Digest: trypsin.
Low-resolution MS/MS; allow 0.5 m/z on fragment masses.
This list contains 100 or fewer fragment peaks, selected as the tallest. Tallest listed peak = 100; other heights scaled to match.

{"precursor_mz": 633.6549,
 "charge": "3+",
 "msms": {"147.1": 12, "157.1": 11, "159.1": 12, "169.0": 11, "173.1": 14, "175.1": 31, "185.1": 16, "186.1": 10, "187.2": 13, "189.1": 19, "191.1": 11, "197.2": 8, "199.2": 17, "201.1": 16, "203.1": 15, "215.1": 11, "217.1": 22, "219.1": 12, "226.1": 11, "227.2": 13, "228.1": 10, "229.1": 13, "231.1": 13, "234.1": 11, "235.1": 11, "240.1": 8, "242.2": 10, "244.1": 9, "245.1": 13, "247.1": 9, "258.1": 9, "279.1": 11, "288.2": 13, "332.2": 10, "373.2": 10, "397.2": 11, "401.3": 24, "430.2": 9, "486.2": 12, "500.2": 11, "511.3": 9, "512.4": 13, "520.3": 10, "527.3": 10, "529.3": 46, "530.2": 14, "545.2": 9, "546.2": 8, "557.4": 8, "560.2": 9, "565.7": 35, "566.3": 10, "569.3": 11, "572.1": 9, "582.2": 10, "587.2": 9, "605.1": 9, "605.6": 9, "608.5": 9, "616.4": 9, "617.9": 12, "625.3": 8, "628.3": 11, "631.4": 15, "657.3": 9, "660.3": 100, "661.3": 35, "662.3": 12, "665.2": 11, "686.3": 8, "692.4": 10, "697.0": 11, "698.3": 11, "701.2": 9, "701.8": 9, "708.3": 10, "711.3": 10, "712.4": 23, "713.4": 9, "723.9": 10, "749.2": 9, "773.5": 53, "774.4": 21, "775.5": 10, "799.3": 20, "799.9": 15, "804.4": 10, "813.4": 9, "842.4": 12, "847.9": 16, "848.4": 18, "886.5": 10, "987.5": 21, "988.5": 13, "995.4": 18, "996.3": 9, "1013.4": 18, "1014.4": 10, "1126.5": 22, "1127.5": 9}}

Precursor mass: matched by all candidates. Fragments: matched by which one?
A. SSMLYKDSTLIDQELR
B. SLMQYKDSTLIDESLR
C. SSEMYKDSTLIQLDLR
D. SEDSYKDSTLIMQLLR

Answer: D, SEDSYKDSTLIMQLLR. Matched b and y ions stand at 10 for A, 6 for B, 9 for C and 15 for D.

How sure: almost certain
Marked peaks: y5 660.3, y6 773.5, y4 529.3, y5 isotope 661.3, y1 175.1, y3 401.3, b2 217.1, b10 1126.5, y6 isotope 774.4, y8 987.5, a2 189.1, b9 1013.4, b9-H2O 995.4, y4 isotope 530.2, y2 288.2, y8 isotope 988.5, y4-NH3 512.4, y1-H2O 157.1, b3 332.2, b5 582.2, y7 886.5, b9 isotope 1014.4, y4-H2O 511.3, b10 isotope 1127.5, b9-H2O isotope 996.3